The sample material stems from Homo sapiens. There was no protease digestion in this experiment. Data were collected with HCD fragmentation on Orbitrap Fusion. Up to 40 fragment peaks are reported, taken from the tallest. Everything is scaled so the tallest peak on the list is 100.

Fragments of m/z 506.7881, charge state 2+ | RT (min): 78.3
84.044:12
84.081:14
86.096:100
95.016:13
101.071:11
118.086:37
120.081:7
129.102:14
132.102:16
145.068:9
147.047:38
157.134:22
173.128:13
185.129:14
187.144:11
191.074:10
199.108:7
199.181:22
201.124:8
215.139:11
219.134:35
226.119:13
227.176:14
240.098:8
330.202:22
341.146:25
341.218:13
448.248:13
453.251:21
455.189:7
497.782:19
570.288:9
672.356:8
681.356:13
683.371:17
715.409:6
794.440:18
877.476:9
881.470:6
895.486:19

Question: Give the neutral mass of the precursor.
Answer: First m/z − 1.00728, then × 2: 1011.562 Da.

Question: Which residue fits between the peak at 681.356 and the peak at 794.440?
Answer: The gap amounts to 113.084; the matching residue is leucine or isoleucine (L/I) at residue mass 113.084.

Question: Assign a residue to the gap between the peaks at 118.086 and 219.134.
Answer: The gap comes to 101.048. The residue that fits is threonine (T), residue mass 101.048.

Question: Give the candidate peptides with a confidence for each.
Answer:
#1 IINPQDLTV, 0.99

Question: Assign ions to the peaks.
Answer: 86.096 -> L/I immonium, 118.086 -> y(1), 219.134 -> y(2), 341.146 -> internal PQD, 199.181 -> a(2), 497.782 -> p-H2O++, 895.486 -> b(8), 794.440 -> b(7), 227.176 -> b(2), 226.119 -> internal PQ, 681.356 -> b(6), 341.218 -> b(3), 84.044 -> Q-NH3 immonium, 187.144 -> internal LT-CO, 101.071 -> Q immonium, 215.139 -> internal LT, 877.476 -> b(8)-H2O, 201.124 -> y(2)-H2O, 672.356 -> y(6), 455.189 -> internal NPQD, 881.470 -> y(8)-H2O

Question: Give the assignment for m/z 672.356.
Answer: m/z 672.356, ion y(6), the last 6 residues (PQDLTV), charge 1+.

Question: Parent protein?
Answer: Transcription factor TFIIIB component B'' homolog (BDP1, A6H8Y1), residues 2262 to 2270.